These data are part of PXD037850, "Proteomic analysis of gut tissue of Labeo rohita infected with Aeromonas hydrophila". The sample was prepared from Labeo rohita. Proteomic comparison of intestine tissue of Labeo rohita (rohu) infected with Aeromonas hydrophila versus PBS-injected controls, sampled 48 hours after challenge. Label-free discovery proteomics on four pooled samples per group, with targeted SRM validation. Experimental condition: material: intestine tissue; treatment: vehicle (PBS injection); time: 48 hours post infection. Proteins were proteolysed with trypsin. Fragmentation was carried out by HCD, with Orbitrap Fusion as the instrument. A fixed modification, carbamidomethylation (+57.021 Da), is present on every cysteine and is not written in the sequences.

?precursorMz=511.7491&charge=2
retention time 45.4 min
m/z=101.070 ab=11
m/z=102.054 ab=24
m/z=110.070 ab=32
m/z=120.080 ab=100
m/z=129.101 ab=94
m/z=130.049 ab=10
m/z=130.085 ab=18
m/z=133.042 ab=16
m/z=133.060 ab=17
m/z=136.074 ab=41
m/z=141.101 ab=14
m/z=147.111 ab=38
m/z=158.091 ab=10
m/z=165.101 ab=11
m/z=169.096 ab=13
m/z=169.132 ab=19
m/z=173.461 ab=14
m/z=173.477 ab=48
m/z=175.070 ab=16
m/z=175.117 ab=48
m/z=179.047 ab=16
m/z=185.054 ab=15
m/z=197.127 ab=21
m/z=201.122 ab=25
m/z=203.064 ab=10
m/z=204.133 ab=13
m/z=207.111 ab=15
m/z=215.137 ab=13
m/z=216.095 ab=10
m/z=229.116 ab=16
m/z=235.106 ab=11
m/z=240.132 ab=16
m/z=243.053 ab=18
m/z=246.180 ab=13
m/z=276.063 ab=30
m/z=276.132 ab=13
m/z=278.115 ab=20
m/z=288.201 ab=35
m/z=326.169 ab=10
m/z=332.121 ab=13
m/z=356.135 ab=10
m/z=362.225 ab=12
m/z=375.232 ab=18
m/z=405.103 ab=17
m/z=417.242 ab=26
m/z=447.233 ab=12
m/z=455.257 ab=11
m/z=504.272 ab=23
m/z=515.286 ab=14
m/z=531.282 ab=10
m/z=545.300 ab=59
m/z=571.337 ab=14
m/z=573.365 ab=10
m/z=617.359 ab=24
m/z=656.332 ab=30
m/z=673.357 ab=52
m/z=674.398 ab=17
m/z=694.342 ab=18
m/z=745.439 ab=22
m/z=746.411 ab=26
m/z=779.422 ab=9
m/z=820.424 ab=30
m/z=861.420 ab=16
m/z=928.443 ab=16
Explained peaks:
101.07 imm(Q)
102.05 imm(E)
120.08 imm(F)
158.09 y1-NH3
175.07 a2
175.12 y1
185.05 b2-H2O
203.06 b2
288.20 y2
332.12 b3-H2O
417.24 y3
545.30 y4
656.33 y5-NH3
673.36 y5
820.42 y6
Match: DSFQQELR (high, 99%)
Theoretical neutral mass: 1021.4829 Da | Cleavages seen: 6 of 7 | Precursor neutral mass: 1021.484 Da | Order not shown by the fragments: D1-S2